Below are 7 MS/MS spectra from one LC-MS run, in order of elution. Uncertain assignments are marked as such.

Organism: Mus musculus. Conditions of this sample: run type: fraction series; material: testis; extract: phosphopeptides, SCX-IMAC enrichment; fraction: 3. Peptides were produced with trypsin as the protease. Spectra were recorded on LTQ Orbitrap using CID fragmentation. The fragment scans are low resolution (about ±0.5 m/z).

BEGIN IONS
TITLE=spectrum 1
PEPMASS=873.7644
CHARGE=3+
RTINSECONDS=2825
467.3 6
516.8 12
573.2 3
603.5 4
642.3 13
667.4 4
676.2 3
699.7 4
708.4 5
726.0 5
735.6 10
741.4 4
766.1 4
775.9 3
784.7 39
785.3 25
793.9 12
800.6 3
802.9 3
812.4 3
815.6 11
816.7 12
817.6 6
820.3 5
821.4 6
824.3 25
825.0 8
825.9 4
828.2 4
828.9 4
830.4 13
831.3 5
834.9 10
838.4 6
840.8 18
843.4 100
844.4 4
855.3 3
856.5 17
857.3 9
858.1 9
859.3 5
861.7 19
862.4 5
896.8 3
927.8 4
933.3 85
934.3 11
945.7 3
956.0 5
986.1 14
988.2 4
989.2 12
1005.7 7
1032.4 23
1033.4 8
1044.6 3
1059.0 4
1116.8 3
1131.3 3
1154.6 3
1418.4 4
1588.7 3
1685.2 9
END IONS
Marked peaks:
mz,ion
933.3,y8
467.3,y8(2+)
1032.4,y9 +V
516.8,y9(2+)
1131.3,y10 +V
667.4,y12(2+) +TT
816.7,y15(2+) +PAM
989.2,y18(2+) +SEQ
642.3,b6
858.1,b8 +SE
986.1,b9 +Q
1154.6,b11 +PA
793.9,b15(2+)
843.4,b16(2+) +V
956.0,b18(2+) +PQ
784.7,b15-18(2+)
830.4,a8
834.9,b16-18(2+) or b16-17(2+)
840.8,parent-98(3+)
859.3,b8 M+1
Best candidate: LTQADISEQPAMTTVVPQVPTS[Phospho]PK isolated at M+1 80% or LTQADISEQPAMTTVVPQVPT[Phospho]SPK isolated at M+1 10%
Same sequence; the site is what is uncertain.
Measured neutral mass: 2618.271 Da (M+1 peak)

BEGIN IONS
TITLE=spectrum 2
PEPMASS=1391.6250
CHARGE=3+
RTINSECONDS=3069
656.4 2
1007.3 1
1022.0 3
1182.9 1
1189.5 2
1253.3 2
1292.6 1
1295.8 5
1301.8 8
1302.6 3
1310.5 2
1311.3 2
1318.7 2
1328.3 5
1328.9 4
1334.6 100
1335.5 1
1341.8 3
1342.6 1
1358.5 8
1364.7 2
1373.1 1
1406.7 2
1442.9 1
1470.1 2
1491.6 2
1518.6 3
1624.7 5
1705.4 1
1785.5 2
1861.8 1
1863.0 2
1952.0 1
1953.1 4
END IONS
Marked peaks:
mz,ion
1189.5,y11
1022.0,y18(2+)
1253.3,y22(2+)
1310.5,y23(2+) +D
1518.6,y14-18
1334.6,y36(3+) or b13-17
Best candidate: VAPPPPALTPDS[Phospho]QTVDSSC[Carbamidomethyl]KT[Phospho]PEVSFLPEEASEDTGVR isolated at M+2 10% or VAPPPPALT[Phospho]PDSQTVDSSC[Carbamidomethyl]KT[Phospho]PEVSFLPEEASEDTGVR isolated at M+2 10% or VAPPPPALT[Phospho]PDSQTVDS[Phospho]SC[Carbamidomethyl]KTPEVSFLPEEASEDTGVR isolated at M+2 5% or VAPPPPALT[Phospho]PDSQTVDSS[Phospho]C[Carbamidomethyl]KTPEVSFLPEEASEDTGVR isolated at M+2 5% or another sequence or form 70%
Same sequence; the site is what is uncertain.
Measured neutral mass: 4171.853 Da (M+2 peak)

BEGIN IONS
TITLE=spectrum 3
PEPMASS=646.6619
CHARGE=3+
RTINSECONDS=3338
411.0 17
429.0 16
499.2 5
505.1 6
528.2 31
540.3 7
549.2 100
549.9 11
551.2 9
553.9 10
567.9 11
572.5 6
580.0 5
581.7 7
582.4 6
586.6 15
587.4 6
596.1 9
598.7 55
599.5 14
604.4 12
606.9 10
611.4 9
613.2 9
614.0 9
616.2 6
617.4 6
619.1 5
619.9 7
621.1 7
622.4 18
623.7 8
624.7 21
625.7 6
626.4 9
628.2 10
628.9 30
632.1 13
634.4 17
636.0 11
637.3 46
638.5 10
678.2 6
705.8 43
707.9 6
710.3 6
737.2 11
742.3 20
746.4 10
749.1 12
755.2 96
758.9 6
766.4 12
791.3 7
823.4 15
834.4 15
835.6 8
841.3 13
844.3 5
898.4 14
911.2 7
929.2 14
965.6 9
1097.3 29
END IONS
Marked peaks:
mz,ion
619.1,y5
929.2,y7 +YF
1097.3,y9 +PA
549.2,y9(2+)
598.7,y10(2+) +V
705.8,y12(2+) +IT
755.2,y13(2+) +V
834.4,y15(2+) +SA
898.4,y16(2+) +Q
429.0,b4
528.2,b5 +V
742.3,b7 +IT
841.3,b8 +V
586.6,b11(2+) +PAY
749.1,y6-17
911.2,y7-18
411.0,b4-18
823.4,b8-18
Best candidate: [Carbamyl]-VQSAVITVPAYFNDSQR 85% or another sequence or form 15%
Precursor mass error: -0.2 ppm
Measured neutral mass: 1936.964 Da

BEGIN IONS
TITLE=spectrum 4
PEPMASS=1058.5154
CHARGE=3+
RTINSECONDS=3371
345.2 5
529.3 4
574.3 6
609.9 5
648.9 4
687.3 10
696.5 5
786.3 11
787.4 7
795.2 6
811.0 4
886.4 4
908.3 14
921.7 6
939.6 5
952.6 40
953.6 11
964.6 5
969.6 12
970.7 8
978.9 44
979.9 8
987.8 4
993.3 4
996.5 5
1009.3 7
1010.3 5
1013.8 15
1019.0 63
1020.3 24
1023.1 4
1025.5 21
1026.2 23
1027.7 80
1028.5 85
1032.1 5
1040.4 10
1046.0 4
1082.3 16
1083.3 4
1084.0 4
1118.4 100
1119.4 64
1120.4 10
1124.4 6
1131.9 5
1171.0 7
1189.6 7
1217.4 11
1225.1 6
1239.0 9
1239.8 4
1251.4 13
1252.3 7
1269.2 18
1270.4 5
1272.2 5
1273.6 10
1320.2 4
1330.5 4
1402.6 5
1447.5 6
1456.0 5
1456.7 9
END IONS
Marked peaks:
mz,ion
345.2,y3 +TPK
795.2,y7
908.3,y8 +I
1118.4,y10 +PI
1217.4,y11 +V
1330.5,y12 +L
952.6,y18(2+)
1269.2,b11
886.4,b16(2+)
921.7,b17(2+) +A
1028.5,b19(2+) +LV
1189.6,b22(2+) +PII
1239.0,b23(2+) +V
1020.3,y10-98
1082.3,y21-98(2+)
1251.4,b11-18
1019.0,b19-18(2+)
1084.0,b21-98(2+)
1273.6,b24-98(2+)
969.6,y27(3+) or b18-18(2+)
978.9,b19-98(2+) or b18(2+)
1025.5,parent-98(3+)
1119.4,y10 M+1
1270.4,b11 M+1
Best candidate: S[Phospho]VSEINSDDELPGKGYALVPIIVS[Phospho]PSTPK isolated at M+1 35% or SVS[Phospho]EINSDDELPGKGYALVPIIVS[Phospho]PSTPK isolated at M+1 25% or SVSEINS[Phospho]DDELPGKGYALVPIIVS[Phospho]PSTPK isolated at M+1 20% or another sequence or form 20%
Same sequence; the site is what is uncertain.
Measured neutral mass: 3172.524 Da (M+1 peak)

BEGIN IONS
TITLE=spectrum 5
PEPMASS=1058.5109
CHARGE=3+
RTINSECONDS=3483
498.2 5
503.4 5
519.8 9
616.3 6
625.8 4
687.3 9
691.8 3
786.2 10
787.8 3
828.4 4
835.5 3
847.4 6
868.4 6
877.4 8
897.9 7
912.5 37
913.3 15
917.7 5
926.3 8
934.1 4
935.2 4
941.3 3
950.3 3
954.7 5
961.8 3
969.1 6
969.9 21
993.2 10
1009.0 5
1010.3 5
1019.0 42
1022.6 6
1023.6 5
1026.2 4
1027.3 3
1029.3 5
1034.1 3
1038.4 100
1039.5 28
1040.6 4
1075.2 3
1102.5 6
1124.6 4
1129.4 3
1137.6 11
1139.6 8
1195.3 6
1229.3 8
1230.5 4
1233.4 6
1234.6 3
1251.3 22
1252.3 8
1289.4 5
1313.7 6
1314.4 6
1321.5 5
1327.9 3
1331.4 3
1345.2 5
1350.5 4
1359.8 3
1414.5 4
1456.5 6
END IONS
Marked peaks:
mz,ion
616.3,y6
828.4,y8 +IV
1038.4,y10 +PI
519.8,y10(2+)
1137.6,y11 +V
835.5,y16(2+)
912.5,y18(2+) +PG
969.1,y19(2+) +L
926.3,b16(2+)
961.8,b17(2+) +A
1229.3,b22(2+)
1139.6,y22-18(2+)
498.2,b5-98
1251.3,b11-98
1331.4,b11-18
877.4,b16-98(2+) or b7
1039.5,y10 M+1
1252.3,b11-98 M+1
Best candidate: S[Phospho]VSEINS[Phospho]DDELPGKGYALVPIIVSPSTPK isolated at M+1 50% or SVS[Phospho]EINS[Phospho]DDELPGKGYALVPIIVSPSTPK isolated at M+1 30% or S[Phospho]VS[Phospho]EINSDDELPGKGYALVPIIVSPSTPK isolated at M+1 10% or S[Phospho]VSEIN[Deamidated]S[Phospho]DDELPGKGYALVPIIVSPSTPK 5%
Measured neutral mass: 3172.511 Da (M+1 peak)

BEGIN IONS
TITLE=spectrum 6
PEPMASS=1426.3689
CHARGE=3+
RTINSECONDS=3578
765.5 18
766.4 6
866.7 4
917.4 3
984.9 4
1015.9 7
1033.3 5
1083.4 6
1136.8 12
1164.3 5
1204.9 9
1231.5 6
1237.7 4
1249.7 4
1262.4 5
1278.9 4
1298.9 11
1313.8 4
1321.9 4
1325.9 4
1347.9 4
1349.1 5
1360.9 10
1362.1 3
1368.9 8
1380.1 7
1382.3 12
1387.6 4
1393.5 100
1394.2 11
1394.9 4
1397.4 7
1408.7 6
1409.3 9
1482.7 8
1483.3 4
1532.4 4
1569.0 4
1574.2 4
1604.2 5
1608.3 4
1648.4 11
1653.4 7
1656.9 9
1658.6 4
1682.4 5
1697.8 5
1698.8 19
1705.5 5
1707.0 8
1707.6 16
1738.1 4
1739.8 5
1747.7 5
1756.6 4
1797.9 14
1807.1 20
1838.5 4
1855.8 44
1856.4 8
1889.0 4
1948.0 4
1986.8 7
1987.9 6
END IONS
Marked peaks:
mz,ion
765.5,y7
866.7,y8 +T
1164.3,y20(2+)
1262.4,y22(2+) +PV
1482.7,y26(2+)
1653.4,y29(2+) +PED
1807.1,y32(2+) +PPL
1855.8,y33(2+) +P
1298.9,y35(3+) +PS
1889.0,y17-98
1797.9,y32-18(2+)
1136.8,b21-18(2+)
1656.9,b30-98(2+)
1707.6,b31-98(2+)
1393.5,parent-98(3+)
766.4,y7 M+1
Best candidate: SQS[Phospho]PSPPPLPEDLEKAPVVLQPEQIVS[Phospho]EEETPPPLLTK isolated at M+1 45% or SQSPS[Phospho]PPPLPEDLEKAPVVLQPEQIVS[Phospho]EEETPPPLLTK isolated at M+1 15% or S[Phospho]QSPSPPPLPEDLEKAPVVLQPEQIVS[Phospho]EEETPPPLLTK isolated at M+1 15% or SQS[Phospho]PSPPPLPEDLEKAPVVLQPEQIVSEEET[Phospho]PPPLLTK isolated at M+1 5% or another sequence or form 20%
Same sequence; the site is what is uncertain.
Measured neutral mass: 4276.085 Da (M+1 peak)

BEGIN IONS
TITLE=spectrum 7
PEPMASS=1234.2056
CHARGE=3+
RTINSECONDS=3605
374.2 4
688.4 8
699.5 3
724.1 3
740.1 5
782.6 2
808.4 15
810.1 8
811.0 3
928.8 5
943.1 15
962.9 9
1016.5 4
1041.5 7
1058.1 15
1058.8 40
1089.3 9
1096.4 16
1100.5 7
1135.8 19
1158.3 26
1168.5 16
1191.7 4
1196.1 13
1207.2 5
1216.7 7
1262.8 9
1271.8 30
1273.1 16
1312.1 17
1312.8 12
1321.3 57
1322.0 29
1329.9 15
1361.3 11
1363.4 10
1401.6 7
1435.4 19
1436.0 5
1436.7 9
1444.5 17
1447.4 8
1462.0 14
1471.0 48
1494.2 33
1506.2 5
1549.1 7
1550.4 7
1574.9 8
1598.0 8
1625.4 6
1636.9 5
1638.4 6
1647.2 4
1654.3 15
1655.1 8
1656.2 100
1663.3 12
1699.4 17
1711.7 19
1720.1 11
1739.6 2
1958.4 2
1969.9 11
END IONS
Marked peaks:
mz,ion
943.1,y9
808.4,y15(2+)
1096.4,y20(2+)
1436.7,y26(2+)
1494.2,y27(2+) +D
1550.4,y28(2+) +I
1656.2,y30(2+) +PN
1739.6,b16
1271.8,b23(2+)
1321.3,b24(2+) +V
1435.4,b26(2+) +DL
1471.0,b27(2+) +A
1506.2,b28(2+) +A
1663.3,b31(2+) +NSL
1720.1,b32(2+) +L
810.1,b8-18
1058.8,b20-98(2+)
1262.8,b23-18(2+)
1312.1,b24-18(2+)
1329.9,b25-98(2+)
1462.0,b27-18(2+)
1598.0,b30-18(2+)
1654.3,b31-18(2+)
Best candidate: STTVPNIDGS[Phospho]LNTEDDDDDEDDVVDLAANSLLNK isolated at M+1 75% or STTVPNIDGSLNT[Phospho]EDDDDDEDDVVDLAANSLLNK isolated at M+1 15%
Same sequence; the site is what is uncertain.
Measured neutral mass: 3699.595 Da (M+1 peak)